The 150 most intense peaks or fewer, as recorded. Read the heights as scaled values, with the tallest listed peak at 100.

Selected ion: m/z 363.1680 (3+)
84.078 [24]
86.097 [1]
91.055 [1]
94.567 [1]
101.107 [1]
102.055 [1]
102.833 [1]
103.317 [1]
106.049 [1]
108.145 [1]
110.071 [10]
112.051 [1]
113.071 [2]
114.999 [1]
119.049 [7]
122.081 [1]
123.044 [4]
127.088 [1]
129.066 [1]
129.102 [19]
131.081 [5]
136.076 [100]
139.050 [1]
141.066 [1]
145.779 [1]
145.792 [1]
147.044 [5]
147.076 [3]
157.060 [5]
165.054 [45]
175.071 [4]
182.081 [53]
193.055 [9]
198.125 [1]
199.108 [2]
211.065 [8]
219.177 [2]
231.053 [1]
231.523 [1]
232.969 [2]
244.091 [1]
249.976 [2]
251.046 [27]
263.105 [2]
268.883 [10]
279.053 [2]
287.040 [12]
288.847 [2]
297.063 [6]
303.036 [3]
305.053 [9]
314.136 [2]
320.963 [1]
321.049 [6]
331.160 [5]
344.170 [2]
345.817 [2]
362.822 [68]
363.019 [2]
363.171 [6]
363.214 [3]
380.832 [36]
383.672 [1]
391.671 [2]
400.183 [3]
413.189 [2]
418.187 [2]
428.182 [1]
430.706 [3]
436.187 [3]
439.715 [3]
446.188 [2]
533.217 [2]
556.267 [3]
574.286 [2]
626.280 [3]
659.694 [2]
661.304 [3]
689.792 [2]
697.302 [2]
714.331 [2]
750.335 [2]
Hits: {"KSDKDSSSAY": 0.98}
Modifications: none
Molecular formula: C44H70N12O20
Calculated monoisotopic mass: 1086.4829 Da
Intensity explained: 30%
Cleavages seen: 5 of 9
Stretches of unproven order: K1-D3, K4-D5
Annotated peaks: 101.107: a(1), 136.076: immonium Y, 182.081: y(1), 198.125: b(2)-H2O, 199.108: b(2)-NH3, 314.136: b(3)-NH3, 331.160: b(3), 418.187: b(8)++, 446.188: internal SDKD, 556.267: b(5)-H2O, 574.286: b(5), 661.304: b(6)

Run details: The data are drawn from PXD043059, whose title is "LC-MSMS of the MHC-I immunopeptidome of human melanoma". Material from Homo sapiens was analysed. Sample conditions: extract: MHC class I immunoprecipitated peptides. The peptides were not produced by a protease digestion step. MS used: orbitrap.